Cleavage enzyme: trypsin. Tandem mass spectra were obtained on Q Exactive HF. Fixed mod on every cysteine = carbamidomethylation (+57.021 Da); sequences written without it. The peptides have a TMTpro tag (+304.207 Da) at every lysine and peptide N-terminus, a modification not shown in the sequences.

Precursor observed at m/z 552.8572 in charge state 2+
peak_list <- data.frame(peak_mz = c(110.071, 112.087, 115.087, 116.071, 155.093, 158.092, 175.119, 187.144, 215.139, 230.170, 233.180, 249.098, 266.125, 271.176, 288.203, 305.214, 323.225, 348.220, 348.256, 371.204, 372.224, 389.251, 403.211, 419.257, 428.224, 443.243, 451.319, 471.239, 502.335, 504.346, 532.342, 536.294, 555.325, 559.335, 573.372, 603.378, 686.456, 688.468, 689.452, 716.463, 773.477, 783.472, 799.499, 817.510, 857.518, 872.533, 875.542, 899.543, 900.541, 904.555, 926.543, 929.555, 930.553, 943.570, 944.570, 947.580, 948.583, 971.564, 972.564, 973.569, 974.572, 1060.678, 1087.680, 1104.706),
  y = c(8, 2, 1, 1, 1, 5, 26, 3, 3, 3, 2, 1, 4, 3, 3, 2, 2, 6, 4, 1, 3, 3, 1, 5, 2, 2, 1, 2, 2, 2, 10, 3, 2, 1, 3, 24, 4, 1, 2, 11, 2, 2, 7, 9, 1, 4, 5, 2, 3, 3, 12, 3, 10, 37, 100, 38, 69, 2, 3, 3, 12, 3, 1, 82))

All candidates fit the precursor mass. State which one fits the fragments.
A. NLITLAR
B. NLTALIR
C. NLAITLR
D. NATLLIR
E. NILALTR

Candidate C. Looking at matched b and y ions, we get 5 for A, 7 for B, 11 for C, 5 for D and 7 for E.

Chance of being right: 99%
Fragment matches:
prec 1104.706
y1 175.119
b3 603.378
b4 716.463
b2 532.342
b5 817.510
b5-18 799.499
b1 419.257
y1-17 158.092
y6 686.456
y2 288.203
y5 573.372
y2-17 271.176
y3-17 372.224
y3 389.251
whole tag 305.214
y4 502.335
a2 504.346
imm. R-17 112.087
a4 688.468